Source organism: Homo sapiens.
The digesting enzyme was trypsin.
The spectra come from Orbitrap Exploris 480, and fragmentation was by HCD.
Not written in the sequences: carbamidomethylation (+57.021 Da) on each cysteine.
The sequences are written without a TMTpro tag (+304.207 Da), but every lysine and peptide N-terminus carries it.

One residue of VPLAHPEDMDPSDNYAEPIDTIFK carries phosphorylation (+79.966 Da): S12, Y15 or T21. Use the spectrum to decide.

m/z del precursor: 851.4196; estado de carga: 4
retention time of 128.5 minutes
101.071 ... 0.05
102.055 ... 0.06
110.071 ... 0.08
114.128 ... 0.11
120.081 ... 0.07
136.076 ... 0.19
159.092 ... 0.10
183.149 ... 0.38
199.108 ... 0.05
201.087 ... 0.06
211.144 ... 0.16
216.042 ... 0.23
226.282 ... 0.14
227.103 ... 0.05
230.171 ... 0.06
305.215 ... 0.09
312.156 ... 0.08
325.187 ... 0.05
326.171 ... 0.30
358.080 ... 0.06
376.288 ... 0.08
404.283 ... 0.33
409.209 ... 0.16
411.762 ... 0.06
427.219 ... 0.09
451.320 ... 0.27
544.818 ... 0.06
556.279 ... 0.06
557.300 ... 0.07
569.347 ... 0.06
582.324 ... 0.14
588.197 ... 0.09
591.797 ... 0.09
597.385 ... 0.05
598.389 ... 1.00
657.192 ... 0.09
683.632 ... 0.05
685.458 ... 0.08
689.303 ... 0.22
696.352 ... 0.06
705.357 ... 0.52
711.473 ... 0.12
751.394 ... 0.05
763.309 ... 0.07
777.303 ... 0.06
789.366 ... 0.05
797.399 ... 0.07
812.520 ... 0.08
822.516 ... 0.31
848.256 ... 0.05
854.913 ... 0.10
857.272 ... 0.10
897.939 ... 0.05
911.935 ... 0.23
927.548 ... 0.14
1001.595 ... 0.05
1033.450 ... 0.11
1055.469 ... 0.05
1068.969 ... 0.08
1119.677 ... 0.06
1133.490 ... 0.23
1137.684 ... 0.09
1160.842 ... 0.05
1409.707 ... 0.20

Site = Y15; peptide = VPLAHPEDMDPSDNY[+79.9663]AEPIDTIFK. b12++ at 797.399, b13++ at 854.913 and b14++ at 911.935 can be explained by Y15 but not by S12. Ion(s) y5 at 927.548, b15++ at 1033.450 and b17++ at 1133.490: match for Y15, no match for T21.

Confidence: 99%
Fragment assignments: 102.06 -> E immonium, 110.07 -> H immonium, 120.08 -> F immonium, 136.08 -> Y immonium, 183.15 -> int PL-CO, 199.11 -> int PE-CO, 201.09 -> int AE, 211.14 -> int PL, 216.04 -> Y(ph) immonium, 227.10 -> int PE, 305.22 -> whole tag, 326.17 -> int PID, 358.08 -> int NY[+79.9663], 376.29 -> a1, 404.28 -> b1, 411.76 -> b5++, 427.22 -> int PIDT, 451.32 -> y1, 569.35 -> y7++, 582.32 -> b8++, 588.20 -> int PEDMD, 598.39 -> y2, 657.19 -> int PSDNY[+79.9663], 685.46 -> b4, 696.35 -> b10-H2O++, 705.36 -> b10++, 711.47 -> y3, 797.40 -> b12++, 812.52 -> y4, 822.52 -> b5, 854.91 -> b13++, 911.94 -> b14++, 927.55 -> y5, 1033.45 -> b15++, 1068.97 -> b16++, 1119.68 -> y7-H2O, 1133.49 -> b17++, 1137.68 -> y7, 1409.71 -> b10